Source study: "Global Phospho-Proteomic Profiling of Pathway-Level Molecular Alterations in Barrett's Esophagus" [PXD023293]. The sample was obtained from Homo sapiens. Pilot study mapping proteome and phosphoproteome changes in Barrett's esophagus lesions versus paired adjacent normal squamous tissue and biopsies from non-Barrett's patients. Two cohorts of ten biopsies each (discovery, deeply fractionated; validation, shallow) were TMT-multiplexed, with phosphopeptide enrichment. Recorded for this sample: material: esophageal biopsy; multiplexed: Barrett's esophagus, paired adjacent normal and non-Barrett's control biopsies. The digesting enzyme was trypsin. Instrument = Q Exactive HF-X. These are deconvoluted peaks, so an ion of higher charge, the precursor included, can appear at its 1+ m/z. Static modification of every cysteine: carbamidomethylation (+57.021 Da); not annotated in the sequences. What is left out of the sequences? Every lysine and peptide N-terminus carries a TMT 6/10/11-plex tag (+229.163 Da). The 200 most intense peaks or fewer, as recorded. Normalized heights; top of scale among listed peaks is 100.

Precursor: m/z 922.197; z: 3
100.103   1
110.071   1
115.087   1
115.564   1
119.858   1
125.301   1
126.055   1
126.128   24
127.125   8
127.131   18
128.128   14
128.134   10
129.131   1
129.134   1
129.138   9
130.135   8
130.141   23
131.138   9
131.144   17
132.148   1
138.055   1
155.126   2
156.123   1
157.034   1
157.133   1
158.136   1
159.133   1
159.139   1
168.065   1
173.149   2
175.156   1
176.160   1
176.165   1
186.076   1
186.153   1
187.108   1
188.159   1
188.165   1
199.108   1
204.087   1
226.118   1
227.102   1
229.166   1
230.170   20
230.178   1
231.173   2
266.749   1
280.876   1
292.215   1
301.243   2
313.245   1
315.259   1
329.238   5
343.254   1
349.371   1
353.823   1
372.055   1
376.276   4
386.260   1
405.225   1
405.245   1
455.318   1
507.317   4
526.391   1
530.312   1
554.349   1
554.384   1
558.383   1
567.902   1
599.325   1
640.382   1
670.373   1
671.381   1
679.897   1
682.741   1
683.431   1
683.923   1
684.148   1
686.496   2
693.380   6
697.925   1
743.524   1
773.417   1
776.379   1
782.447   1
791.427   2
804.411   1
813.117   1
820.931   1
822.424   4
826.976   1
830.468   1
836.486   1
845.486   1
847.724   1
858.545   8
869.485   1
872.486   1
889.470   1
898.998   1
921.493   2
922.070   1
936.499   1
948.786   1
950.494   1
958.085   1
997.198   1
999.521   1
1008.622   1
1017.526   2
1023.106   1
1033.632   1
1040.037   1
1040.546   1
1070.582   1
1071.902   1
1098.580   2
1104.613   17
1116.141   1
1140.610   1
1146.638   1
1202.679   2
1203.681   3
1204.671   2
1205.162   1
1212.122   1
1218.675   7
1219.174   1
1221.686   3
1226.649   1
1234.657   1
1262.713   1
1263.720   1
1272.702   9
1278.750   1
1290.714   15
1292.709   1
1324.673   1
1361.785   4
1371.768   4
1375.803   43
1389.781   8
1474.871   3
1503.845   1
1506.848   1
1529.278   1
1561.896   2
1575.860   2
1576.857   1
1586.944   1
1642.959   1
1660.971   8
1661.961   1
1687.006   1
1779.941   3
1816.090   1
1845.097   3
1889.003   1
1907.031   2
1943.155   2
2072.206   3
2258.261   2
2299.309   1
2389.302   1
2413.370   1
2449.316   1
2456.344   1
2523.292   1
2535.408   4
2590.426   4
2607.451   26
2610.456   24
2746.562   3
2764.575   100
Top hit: VKGDMDVSVPKVEGEMK, almost certain
Modified residues: only the fixed ones
Chemical formula: C110[13C]16H214N24[15N]4O35S2
Explained intensity: 77%
From protein: Neuroblast differentiation-associated protein AHNAK (AHNAK, Q09666)
Taxon: Homo sapiens
Fragment ions: 376.28 y1 +K; 507.32 y2 +M; 693.38 y4 +GE; 822.42 y5 +E; 1278.75 y7 +KV; 1375.80 y8 +P; 1474.87 y9 +V; 1561.90 y10 +S; 1660.97 y11 +V; 1907.03 y13 +MD; 1218.68 y16(2+) +KGD; 329.24 b1 +V; 686.50 b2 +K; 743.52 b3 +G; 858.55 b4 +D; 1104.61 b6 +MD; 1203.68 b7 +V; 1290.71 b8 +S; 1389.78 b9 +V; 1943.16 b12 +PKV; 2072.21 b13 +E; 2258.26 b15 +GE; 2389.30 b16 +M; 804.41 y5-18; 679.90 y8-17(2+); 1642.96 y11-18; 1272.70 b8-18; 1371.77 b9-18; 301.24 a1; 1262.71 a8; 1361.79 a9; 2764.58 parent; 187.11 int. VS; 455.32 int. PK; 530.31 int. KGD; 554.38 int. VPK; 683.43 int. PKVE; 230.17 tag ion; 126.13 tag reporter; 127.13 tag reporter; 127.13 tag reporter; 128.13 tag reporter; 128.13 tag reporter; 129.13 tag reporter; 129.13 tag reporter; 129.14 tag reporter; 130.14 tag reporter; 130.14 tag reporter; 131.14 tag reporter; 131.14 tag reporter; 132.15 tag reporter isotope; 231.17 tag ion isotope; 1219.17 y16(2+) isotope; 1263.72 a8 isotope; 1661.96 y11 isotope